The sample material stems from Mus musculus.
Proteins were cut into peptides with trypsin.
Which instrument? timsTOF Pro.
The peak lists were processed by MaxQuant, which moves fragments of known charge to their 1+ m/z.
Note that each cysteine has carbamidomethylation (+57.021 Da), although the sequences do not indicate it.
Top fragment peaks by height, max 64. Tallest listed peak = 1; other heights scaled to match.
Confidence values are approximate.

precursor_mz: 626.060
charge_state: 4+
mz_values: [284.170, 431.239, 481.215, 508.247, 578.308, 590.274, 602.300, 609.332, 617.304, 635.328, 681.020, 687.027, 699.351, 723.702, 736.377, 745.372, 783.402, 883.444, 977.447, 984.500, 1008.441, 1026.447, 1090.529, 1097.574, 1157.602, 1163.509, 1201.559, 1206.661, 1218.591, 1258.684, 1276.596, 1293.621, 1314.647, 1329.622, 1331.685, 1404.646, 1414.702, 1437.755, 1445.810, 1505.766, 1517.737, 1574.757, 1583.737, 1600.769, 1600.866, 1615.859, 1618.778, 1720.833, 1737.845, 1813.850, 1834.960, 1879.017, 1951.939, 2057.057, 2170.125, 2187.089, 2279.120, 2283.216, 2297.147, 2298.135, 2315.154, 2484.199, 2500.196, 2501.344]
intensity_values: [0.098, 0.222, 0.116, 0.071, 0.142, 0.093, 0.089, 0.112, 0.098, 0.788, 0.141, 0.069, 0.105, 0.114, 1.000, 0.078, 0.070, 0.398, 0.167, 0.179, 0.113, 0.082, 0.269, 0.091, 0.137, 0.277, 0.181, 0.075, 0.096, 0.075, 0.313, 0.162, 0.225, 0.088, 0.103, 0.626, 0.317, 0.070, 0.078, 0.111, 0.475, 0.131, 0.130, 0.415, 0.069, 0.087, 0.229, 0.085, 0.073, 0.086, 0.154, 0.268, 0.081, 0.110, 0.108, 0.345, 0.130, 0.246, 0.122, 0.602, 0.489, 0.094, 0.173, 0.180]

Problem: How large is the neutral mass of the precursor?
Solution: Result 2500.211 Da; calc: (m/z − 1.00728) × 4.

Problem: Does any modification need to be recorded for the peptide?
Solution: No.

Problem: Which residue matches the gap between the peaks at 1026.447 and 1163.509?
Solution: A residue mass of 137.059, that of histidine (H), matches the observed gap of 137.062.

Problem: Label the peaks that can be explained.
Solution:
y2 +HK 284.170
y3 +F 431.239
y4 +F 578.308
y5 +G 635.328
y6 +T 736.377
y7 +F 883.444
y8 +T 984.500
y9 +L 1097.574
y19 2187.089
y20 +Q 2315.154
b10 1026.447
b11 +H 1163.509
b12 +L 1276.596
b13 +Q 1404.646
b14 +L 1517.737
b15 +T 1618.778
y20-H2O 2297.147
y20-NH3 2298.135
b10-H2O 1008.441
b15-H2O 1600.769

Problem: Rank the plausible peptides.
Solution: GEQESHSLSAHLQLTFTGFFHK - 99%

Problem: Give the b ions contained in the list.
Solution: b10, b11, b12, b13, b14 and b15.